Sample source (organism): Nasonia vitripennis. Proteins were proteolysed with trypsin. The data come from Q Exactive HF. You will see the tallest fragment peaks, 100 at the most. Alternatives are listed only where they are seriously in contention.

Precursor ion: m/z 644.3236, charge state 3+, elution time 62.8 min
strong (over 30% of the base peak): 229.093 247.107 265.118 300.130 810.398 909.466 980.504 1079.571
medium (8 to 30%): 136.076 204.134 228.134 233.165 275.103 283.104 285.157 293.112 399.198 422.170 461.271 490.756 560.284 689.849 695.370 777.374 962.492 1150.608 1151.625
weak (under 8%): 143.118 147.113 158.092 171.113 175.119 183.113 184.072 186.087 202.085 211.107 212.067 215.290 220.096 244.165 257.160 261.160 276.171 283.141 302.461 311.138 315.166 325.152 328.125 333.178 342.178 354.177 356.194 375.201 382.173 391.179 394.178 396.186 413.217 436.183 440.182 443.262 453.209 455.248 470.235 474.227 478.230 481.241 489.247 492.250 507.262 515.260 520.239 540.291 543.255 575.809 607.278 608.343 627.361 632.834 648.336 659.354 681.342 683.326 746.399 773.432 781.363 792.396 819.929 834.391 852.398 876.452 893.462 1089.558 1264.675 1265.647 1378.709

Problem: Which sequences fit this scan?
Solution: EYFINNAVAVDSFKEGK
Match probability: 99%
Not ruled out: none

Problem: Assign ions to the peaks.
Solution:
ion	m/z
Imm-Y	136.076
AV-CO internal	143.118
y(1)	147.113
NA-CO internal	158.092
AV internal	171.113
NA internal	186.087
y(2)	204.134
IN internal	228.134
NN internal	229.093
FI-CO internal	233.165
FI internal	261.160
a(2)	265.118
b(2)-H2O	275.103
FK internal	276.171
NAV internal	285.157
b(2)	293.112
NNA internal	300.130
YF internal	311.138
y(3)-H2O	315.166
y(3)	333.178
INN internal	342.178
NAVA internal	356.194
FIN internal	375.201
NNAV internal	399.198
INNA internal	413.217
b(3)-H2O	422.170
b(3)	440.182
y(4)-H2O	443.262
y(4)	461.271
DSFK internal	478.230
FINN internal	489.247
y(9)++	490.756
y(10)++	540.291
y(11)++	575.809
y(5)	608.343
y(12)++	632.834
y(13)-NH3++	681.342
y(13)++	689.849
y(6)	695.370
y(14)++	746.399
b(6)	781.363
y(7)-H2O	792.396
y(7)	810.398
y(15)++	819.929
b(7)-H2O	834.391
b(7)	852.398
y(8)	909.466
y(9)-H2O	962.492
y(9)	980.504
y(10)	1079.571
y(11)	1150.608
y(13)	1378.709

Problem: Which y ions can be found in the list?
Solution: y1, y2, y3, y4, y5, y6, y7, y8, y9, y10, y11, y12, y13, y14 and y15.

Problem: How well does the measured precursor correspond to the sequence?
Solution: Calc. m/z 644.3230, error +0.9 ppm.

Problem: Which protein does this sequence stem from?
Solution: Uncharacterized protein (100118531, A0A7M6UVR8), residues 479 to 495; number of other genes with the same peptide: 1.